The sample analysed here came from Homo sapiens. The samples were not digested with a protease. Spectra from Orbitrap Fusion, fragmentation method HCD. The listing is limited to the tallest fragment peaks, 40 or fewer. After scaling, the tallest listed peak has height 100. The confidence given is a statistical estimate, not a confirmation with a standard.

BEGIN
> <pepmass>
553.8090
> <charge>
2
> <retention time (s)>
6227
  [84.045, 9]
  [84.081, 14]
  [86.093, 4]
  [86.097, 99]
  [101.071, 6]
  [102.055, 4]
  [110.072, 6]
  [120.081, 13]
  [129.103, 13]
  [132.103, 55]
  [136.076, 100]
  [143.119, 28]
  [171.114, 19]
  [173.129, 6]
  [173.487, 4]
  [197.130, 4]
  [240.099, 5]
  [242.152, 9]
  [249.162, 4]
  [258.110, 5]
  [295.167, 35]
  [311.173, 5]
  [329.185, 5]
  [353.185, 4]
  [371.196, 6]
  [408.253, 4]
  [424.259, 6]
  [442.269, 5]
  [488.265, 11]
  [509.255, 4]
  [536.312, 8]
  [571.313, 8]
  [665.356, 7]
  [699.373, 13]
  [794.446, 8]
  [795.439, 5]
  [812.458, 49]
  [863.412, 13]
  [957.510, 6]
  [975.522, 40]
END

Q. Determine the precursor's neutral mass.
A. (m/z − 1.00728) × 2 = 1105.603 Da.

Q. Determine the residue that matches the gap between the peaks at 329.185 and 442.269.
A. Subtraction gives 113.084, which matches the residue mass of leucine or isoleucine (L/I) (113.084).

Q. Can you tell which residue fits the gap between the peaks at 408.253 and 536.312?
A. Delta = 128.059; match: glutamine (Q) (residue mass 128.059).

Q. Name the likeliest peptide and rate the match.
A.
1) GLASLEQLYL: 99%

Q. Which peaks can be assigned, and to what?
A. imm. E-H2O 84.05, imm. L/I 86.10, imm. Q 101.07, imm. E 102.06, y1 132.10, imm. Y 136.08, a2 143.12, b2 171.11, internal-EQ-H2O 240.10, b3 242.15, internal-EQ 258.11, y2 295.17, b4-H2O 311.17, b4 329.19, internal-LEQ-H2O 353.19, internal-LEQ 371.20, y3 408.25, b5-H2O 424.26, b5 442.27, y4 536.31, b6 571.31, y5 665.36, b7 699.37, b8-H2O 794.45, b8 812.46, b9-H2O 957.51, b9 975.52

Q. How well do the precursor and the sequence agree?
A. Theoretical m/z = 553.8082, thus error = +1.4 ppm.